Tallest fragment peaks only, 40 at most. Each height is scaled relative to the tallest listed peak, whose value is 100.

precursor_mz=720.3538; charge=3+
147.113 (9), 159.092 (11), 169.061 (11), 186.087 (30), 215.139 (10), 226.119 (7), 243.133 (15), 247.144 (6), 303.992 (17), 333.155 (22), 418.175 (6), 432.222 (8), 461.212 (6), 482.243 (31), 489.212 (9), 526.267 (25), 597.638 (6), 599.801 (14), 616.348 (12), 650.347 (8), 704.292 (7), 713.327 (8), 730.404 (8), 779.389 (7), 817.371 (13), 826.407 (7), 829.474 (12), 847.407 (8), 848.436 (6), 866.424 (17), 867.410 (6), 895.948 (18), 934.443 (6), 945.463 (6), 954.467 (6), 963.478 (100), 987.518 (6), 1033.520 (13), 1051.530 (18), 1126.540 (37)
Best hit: GQFVLAGM(ox)NVYPSEFENIK - high, 99%
Elemental formula: C98H147N23O30S
Theoretical neutral mass: 2158.0405 Da
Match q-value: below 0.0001
Precursor neutral mass: 2158.040 Da
Stretches of unproven order: G1-Q2, L5-A6, G7-N9, F15-I18
Identified fragments:
y1 147.113
y5 650.347
y6 779.389
y7 866.424
y8 963.478
y8^2 482.243
y9 1126.540
b2 186.087
b3 333.155
b4 432.222
b6 616.348
b9 934.443
b10 1033.520
y8-18 945.463
b2-17 169.061
int FV 247.144
int GM(ox)NV 418.175
int PSEFEN 704.292

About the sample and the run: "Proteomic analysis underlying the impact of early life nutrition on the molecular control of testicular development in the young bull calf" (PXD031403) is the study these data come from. Sample from Bos taurus. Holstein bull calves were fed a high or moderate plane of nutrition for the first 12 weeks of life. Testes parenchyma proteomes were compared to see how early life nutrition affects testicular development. Recorded for this sample: material: testes parenchyma. Proteolytic enzyme: trypsin. The mass spectrometer used was Q Exactive, with HCD as the fragmentation method.